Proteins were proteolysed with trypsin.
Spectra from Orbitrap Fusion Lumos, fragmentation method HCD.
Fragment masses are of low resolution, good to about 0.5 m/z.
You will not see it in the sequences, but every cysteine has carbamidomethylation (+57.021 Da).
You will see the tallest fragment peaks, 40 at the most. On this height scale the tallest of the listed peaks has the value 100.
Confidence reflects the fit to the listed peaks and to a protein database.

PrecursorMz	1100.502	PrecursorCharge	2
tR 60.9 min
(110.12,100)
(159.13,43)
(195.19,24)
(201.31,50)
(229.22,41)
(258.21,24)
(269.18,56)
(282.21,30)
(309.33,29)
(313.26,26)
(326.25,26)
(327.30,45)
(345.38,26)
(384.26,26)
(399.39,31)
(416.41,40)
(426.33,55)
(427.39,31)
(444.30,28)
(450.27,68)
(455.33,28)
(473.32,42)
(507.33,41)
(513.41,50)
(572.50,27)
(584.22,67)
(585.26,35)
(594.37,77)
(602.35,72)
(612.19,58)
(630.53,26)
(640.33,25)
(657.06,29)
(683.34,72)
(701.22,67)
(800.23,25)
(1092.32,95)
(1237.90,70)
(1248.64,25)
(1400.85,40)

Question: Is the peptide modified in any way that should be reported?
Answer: Modifications to report: none.

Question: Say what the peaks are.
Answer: 110.12 (imm(H)), 159.13 (imm(W)), 201.31 (a2), 229.22 (b2), 258.21 (a3), 313.26 (y2), 326.25 (b4-NH3), 426.33 (b5-H2O), 444.30 (b5), 450.27 (y3), 507.33 (y4), 594.37 (y5), 602.35 (a6), 630.53 (b6), 683.34 (b7-H2O), 701.22 (y11^2+ or b7), 800.23 (b8), 1237.90 (y10), 1248.64 (b11), 1400.85 (y11)

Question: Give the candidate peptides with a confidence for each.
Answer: VEGGTWAVYERPNFSGHMY
ID confidence: 99%
Next best: nothing close

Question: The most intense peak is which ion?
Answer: m/z 110.12 = imm(H); the immonium ion of histidine.

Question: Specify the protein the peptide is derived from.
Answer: Gamma-crystallin S (Crygs, O35486), residues 42 to 60.

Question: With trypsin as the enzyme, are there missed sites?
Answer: None were missed.